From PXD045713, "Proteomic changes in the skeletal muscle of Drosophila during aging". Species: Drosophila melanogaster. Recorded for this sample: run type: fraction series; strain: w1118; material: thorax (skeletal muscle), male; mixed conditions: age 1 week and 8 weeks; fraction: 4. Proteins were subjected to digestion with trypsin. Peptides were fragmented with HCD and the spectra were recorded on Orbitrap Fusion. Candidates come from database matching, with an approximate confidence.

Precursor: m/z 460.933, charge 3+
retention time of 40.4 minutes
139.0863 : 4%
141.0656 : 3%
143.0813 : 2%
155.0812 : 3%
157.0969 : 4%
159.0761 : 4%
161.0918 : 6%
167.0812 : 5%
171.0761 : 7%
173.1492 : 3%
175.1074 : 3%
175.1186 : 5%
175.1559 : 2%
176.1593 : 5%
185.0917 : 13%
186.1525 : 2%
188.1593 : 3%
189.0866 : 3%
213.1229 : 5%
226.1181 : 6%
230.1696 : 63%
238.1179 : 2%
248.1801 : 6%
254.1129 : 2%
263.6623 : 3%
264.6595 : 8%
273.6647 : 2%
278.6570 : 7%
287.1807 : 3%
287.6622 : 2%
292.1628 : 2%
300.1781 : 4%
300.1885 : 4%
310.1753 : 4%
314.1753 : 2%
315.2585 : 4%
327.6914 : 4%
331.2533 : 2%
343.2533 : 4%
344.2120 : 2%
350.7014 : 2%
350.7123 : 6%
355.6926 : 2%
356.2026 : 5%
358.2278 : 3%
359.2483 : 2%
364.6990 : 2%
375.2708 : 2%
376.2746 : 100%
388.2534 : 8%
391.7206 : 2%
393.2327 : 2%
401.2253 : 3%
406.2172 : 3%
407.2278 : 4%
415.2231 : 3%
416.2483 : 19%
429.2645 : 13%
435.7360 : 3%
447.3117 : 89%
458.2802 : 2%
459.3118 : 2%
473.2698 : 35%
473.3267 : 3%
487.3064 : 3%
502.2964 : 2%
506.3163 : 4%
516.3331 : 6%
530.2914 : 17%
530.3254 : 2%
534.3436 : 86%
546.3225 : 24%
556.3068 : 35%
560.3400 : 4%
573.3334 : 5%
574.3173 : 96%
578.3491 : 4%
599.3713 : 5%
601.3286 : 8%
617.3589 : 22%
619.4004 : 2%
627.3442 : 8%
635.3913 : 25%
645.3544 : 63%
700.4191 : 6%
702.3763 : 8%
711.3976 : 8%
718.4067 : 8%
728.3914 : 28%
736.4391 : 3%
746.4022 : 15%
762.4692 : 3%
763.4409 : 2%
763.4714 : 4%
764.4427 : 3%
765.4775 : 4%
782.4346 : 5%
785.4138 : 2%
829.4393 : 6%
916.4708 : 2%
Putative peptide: (tmt)-WGTATTSAK(tmt)
Reliability: 99%
Modified residues: a TMT 6/10/11-plex tag on the N-terminus and a TMT 6/10/11-plex tag on K9
Elemental formula: C56[13C]8H103N13[15N]2O18
Bond coverage: 8 of 8
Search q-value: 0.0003
Residues whose order the peaks leave open: none
Annotation:
  141.0656 int(GT-18)
  159.0761 int(GT)
  161.0918 int(TS-28)
  171.0761 int(TS-18)
  189.0866 int(TS)
  230.1696 cleaved tag
  359.2483 y1-17
  376.2746 y1
  388.2534 a1
  416.2483 b1
  447.3117 y2
  473.2698 b2
  516.3331 y3-18
  534.3436 y3
  546.3225 a3
  556.3068 b3-18
  574.3173 b3
  617.3589 a4
  627.3442 b4-18
  635.3913 y4
  645.3544 b4
  718.4067 a5
  728.3914 b5-18
  736.4391 y5
  746.4022 b5
  829.4393 b6-18
  916.4708 b7-18